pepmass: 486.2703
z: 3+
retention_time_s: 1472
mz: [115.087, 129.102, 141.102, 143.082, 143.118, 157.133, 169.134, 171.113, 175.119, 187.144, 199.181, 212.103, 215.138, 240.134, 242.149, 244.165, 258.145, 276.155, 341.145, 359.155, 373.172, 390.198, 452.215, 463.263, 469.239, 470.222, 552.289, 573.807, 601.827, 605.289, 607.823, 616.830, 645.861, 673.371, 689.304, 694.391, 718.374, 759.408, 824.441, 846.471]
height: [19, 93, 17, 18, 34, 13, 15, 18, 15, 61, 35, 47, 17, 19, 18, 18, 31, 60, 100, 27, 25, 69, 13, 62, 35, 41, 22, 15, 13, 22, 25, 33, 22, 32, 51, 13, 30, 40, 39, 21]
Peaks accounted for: 175.119 y1+, 689.304 y7+, 171.113 b2+, 242.149 b3+, 143.118 a2+
Leading candidate: GLAIATLKPECGGAR - favoured / GLALATLKPECGGAR - outside chance
These differ only by I and L, which have the same mass.

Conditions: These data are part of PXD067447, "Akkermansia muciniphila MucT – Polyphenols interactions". Sample source (organism): Akkermansia muciniphila ATCC BAA-835. Experimental condition: strain: MucT (ATCC BAA-835); material: cells; medium: basal medium; treatment: vehicle control; time: 21 h. Peptides were produced with trypsin as the protease. For these measurements the instrument was Orbitrap Exploris 480 and fragmentation was done by HCD.